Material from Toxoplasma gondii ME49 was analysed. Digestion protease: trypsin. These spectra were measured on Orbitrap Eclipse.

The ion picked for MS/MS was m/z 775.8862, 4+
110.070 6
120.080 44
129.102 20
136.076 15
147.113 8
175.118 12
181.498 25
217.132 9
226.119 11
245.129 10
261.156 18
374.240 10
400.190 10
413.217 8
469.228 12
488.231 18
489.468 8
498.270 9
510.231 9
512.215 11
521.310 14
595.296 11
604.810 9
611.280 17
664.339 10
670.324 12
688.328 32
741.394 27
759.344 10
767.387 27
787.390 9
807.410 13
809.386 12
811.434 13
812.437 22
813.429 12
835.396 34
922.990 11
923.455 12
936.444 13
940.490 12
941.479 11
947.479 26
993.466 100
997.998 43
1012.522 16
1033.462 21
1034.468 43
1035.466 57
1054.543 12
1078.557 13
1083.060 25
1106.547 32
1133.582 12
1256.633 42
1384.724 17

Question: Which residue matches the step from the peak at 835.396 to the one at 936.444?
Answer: Gap 101.048: threonine (T), residue mass 101.048.

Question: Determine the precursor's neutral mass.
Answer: The neutral mass is 3099.516 Da, from (m/z − 1.00728) × 4.

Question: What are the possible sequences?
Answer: LREDSSFTGITSADHVKPFAEAGYFLNK
Confidence: 90%
Other contenders: none

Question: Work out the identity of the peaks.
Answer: immonium H = 110.070 | immonium F = 120.080 | y1-H2O = 129.102 | immonium Y = 136.076 | y1 = 147.113 | int. PF-CO = 217.132 | int. PF = 245.129 | y2 = 261.156 | y3 = 374.240 | b9-H2O(2+) = 488.231 | y4 = 521.310 | b11-H2O(2+) = 595.296 | b6-H2O = 670.324 | b6 = 688.328 | y6 = 741.394 | b22(3+) = 787.390 | b15(2+) = 809.386 | y7 = 812.437 | b7 = 835.396 | y8-H2O = 923.455 | b8 = 936.444 | y8 = 941.479 | y17(2+) = 947.479 | b9 = 993.466 | y18(2+) = 997.998 | y9 = 1012.522 | y19(2+) = 1054.543 | a10 = 1078.557 | y20(2+) = 1083.060 | b10 = 1106.547 | y21(2+) = 1133.582 | y11 = 1256.633 | y12 = 1384.724

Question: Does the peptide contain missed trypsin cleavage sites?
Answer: Yes: after R2 (1 in all).